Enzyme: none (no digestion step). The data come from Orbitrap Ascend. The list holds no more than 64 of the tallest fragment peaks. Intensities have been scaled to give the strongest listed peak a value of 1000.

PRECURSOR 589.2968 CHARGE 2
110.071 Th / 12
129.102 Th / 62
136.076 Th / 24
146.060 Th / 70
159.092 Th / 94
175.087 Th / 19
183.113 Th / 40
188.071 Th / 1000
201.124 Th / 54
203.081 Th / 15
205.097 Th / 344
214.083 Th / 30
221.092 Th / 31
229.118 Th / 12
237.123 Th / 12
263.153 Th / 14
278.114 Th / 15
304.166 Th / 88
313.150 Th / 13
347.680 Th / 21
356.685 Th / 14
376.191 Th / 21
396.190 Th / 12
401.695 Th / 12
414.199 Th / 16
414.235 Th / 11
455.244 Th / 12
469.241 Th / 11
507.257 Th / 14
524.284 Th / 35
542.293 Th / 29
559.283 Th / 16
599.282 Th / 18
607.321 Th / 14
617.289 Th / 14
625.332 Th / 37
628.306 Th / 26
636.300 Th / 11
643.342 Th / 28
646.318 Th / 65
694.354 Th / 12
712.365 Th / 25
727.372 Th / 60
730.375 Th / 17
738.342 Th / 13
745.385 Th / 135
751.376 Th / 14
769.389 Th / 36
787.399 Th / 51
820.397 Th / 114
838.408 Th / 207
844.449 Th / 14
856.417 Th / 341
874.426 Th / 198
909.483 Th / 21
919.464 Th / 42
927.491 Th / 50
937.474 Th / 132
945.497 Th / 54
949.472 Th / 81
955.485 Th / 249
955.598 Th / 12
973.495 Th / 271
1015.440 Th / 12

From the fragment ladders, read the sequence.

The uncharged mass of the precursor at m/z 589.2968 (2+) is 1176.579 Da.

For the y series, read from the C-terminus and start from water plus a proton (19.018):
y1 205.097: +186.079 = W
y2 304.166: +99.069 = V
y? 636.300: +332.134 = a gap (residues unknown)
y? 949.472: +313.172 = a gap (residues unknown)
Delta (MH+ - last y): 228.11 = a gap that fits D + L/I, or E + V (order open)

The b ladder begins at 1.007 (a proton) and is read from the N-terminus:
b2 229.118: +228.111 = a gap that fits D + L/I, or E + V, or M + P (order open)
b4 414.235: +185.117 = a gap that fits G + K (order open)
b5 542.293: +128.058 = Q
b6 643.342: +101.049 = T
b7 730.375: +87.033 = S
b8 787.399: +57.024 = G
b9 874.426: +87.027 = S
b10 973.495: +99.069 = V
MH+ minus water minus the last b ion: 186.08 = W

Putting the steps together: <gap 228.111><gap 185.117>QTSGSVW. This is not a full sequence.

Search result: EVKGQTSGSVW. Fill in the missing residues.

228.111: EV, 228.111 by calculation
185.117: KG, 185.116 by calculation
Total: 1176.578 Da calculated, 1176.579 Da from the precursor.

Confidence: very high
Ion assignments: Imm-W at 159.092, a_2 at 201.124, y_1 at 205.097, b_2 at 229.118, y_2 at 304.166, b_7-H2O^2 at 356.685, b_4 at 414.235, b_5-H2O at 524.284, b_5 at 542.293, b_6-H2O at 625.332, y_6 at 636.300, b_6 at 643.342, b_7-H2O at 712.365, b_7 at 730.375, b_8-H2O at 769.389, b_8 at 787.399, b_9-H2O at 856.417, b_9 at 874.426, a_10 at 945.497, y_9 at 949.472, b_10-H2O at 955.485, b_10 at 973.495